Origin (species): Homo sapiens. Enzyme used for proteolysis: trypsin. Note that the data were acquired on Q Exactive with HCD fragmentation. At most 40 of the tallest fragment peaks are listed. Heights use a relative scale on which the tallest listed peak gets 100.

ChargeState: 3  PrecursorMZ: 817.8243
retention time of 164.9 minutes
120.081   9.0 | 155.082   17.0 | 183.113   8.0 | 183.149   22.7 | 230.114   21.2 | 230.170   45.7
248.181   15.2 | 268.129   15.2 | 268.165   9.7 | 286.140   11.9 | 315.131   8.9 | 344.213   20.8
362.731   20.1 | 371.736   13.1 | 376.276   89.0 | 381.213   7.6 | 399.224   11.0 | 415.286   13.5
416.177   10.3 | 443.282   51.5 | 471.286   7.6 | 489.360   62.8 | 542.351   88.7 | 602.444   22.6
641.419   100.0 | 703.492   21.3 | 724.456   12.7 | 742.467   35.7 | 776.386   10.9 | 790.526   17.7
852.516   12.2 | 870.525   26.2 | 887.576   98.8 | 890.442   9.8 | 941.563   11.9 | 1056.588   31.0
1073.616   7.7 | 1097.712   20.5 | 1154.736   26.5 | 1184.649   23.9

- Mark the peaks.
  [(376.28, "y1 +K(+229.16)"), (489.36, "y2 +I"), (602.44, "y3 +L"), (703.49, "y4 +T"), (790.53, "y5 +S"), (887.58, "y6 +P"), (1097.71, "y8 +PL"), (1154.74, "y9 +G"), (344.21, "b1 +(+229.16)-N"), (443.28, "b2 +V"), (542.35, "b3 +V"), (641.42, "b4 +V"), (742.47, "b5 +T"), (870.53, "b6 +Q"), (941.56, "b7 +A"), (1056.59, "b8 +D"), (1184.65, "b9 +Q"), (724.46, "b5-H2O"), (852.52, "b6-H2O"), (415.29, "a2"), (155.08, "GP internal"), (230.11, "TQ internal"), (268.13, "PST-H2O internal"), (268.17, "IGP internal"), (286.14, "PST internal"), (315.13, "QAD internal"), (399.22, "LPST internal"), (416.18, "TQAD internal"), (230.17, "tag ion")]

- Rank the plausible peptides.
  (+229.16)-NVVVTQADQIGPLPSTLIK(+229.16)
Match confidence: 99%
Also possible: none found

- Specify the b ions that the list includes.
  b1, b2, b3, b4, b5, b6, b7, b8 and b9.

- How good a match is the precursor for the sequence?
  Against the calculated m/z of 817.8244, the error is -0.1 ppm.

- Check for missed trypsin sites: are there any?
  No missed cleavages.